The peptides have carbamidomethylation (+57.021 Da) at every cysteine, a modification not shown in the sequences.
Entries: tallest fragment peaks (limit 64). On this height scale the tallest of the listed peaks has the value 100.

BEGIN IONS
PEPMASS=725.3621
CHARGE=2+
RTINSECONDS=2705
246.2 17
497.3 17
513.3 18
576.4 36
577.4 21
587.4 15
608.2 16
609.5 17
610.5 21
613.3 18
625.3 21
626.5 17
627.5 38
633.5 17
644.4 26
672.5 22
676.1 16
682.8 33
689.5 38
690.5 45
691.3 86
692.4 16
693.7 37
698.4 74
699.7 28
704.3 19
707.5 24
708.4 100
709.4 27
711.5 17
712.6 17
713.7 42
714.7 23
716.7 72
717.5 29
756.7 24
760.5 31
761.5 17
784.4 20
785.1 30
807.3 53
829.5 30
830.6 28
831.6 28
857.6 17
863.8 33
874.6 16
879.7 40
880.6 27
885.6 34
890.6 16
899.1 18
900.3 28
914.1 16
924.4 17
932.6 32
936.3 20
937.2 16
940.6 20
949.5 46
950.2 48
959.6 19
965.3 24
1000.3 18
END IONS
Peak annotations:
716.7  precursor-H2O++
690.5  b7
689.5  y7
576.4  y6
932.6  y10
760.5  y8
831.6  y9
672.5  b7-H2O or y7-NH3
874.6  b9
Hits:
* STESLTAALDAGASR [0.90]
Monoisotopic mass: 1448.7107 Da | Cleavages seen: 5 of 14 | Source protein: 1-(5-phosphoribosyl)-5-[(5-phosphoribosylamino)methylideneamino] imidazole-4-carboxamide isomerase (hisA, U1FEH9) | Organism: Cutibacterium granulosum | Order not fixed by the main ion series: S1-L5, D10-R15

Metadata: Sample: Cutibacterium granulosum DSM 20700. Protease: trypsin. Mass spectrometer Orbitrap Fusion Lumos, fragmentation CID. Fragment masses are of low resolution, good to about 0.5 m/z.